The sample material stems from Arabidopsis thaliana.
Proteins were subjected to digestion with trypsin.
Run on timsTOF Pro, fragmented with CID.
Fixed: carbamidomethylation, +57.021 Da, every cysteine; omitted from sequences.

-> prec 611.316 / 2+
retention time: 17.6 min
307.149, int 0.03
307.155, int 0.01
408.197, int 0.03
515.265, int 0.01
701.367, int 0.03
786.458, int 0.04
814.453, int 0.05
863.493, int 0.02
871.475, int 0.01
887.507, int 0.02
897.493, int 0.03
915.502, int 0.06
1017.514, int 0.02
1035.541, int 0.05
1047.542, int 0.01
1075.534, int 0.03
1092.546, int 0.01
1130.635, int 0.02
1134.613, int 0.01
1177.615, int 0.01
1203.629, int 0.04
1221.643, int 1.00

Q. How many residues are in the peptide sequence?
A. Number of residues: 11.

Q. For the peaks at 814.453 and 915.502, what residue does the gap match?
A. The peaks are 101.049 apart, matching threonine (T) with residue mass 101.048.

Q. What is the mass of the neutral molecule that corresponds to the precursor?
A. 1220.617 Da, i.e. (m/z − 1.00728) × 2.

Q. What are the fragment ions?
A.
307.149 y2
408.197 y3
863.493 y7
1035.541 y9
1134.613 y10
515.265 b5
701.367 b7
814.453 b8
915.502 b9
1075.534 b10
897.493 b9-H2O
786.458 a8
887.507 a9
1047.542 a10
1221.643 p

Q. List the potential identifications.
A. SVGDRVSITCK 0.99

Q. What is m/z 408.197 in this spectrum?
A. Ion: y3. m/z: 408.197. Corresponds to the last 3 residues (TCK), charge 1+.

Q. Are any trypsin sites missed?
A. The chain stayed uncut after R5, which makes 1.

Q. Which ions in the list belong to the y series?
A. y2, y3, y7, y9 and y10.

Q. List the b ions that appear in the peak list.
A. b5, b7, b8, b9 and b10.